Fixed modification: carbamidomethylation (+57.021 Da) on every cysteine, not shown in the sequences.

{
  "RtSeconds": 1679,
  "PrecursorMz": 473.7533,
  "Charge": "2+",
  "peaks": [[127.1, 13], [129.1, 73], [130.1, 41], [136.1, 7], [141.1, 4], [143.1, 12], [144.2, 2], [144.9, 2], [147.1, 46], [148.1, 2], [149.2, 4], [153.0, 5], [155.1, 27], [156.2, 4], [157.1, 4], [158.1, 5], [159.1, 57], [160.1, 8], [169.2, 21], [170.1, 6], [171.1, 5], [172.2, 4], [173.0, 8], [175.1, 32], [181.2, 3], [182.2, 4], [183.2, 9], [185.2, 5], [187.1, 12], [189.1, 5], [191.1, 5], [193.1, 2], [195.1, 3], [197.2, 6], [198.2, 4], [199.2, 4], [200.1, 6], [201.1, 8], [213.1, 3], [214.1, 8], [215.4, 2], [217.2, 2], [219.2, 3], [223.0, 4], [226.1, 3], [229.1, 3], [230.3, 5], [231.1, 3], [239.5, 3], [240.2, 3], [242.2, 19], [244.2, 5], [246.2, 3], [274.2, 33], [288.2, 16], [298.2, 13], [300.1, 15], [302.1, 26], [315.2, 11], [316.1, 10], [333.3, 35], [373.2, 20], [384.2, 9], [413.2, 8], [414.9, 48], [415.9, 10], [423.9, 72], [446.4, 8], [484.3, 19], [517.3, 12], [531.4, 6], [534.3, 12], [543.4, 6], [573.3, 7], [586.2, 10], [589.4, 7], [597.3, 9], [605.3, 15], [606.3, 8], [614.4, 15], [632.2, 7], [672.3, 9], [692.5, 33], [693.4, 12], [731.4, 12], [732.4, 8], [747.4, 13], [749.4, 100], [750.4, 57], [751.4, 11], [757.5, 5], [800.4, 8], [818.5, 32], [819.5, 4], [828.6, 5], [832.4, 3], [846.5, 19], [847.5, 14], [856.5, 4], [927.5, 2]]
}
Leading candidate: KADDALWK
How sure: 0.99
Mods: none
Formula: C43H67N11O13
Theoretical neutral mass: 945.4920 Da
Precursor error: +0.1 ppm
Share of listed intensity explained: 28%
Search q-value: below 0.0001
Taxon: Mycolicibacterium smegmatis
Precursor neutral mass: 945.492 Da
Annotation: 147.1 (y1) | 333.3 (y2) | 446.4 (y3) | 517.3 (y4) | 747.4 (y6) | 818.5 (y7) | 200.1 (b2) | 315.2 (b3) | 614.4 (b6) | 129.1 (y1-H2O) | 182.2 (b2-H2O) | 183.2 (b2-NH3) | 298.2 (b3-NH3) | 413.2 (b4-NH3) | 484.3 (b5-NH3) | 597.3 (b6-NH3) | 159.1 (Imm-W) | 819.5 (y7 isotope)

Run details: The sample was sourced from Mycolicibacterium smegmatis. Sample conditions: material: whole cells; medium: Middlebrook 7H9; time: mid-exponential phase (OD600 0.8); genotype: wild type. Peptides were generated by digestion with trypsin. Instrument used: Orbitrap Fusion. Fragment masses are of low resolution, good to about 0.5 m/z.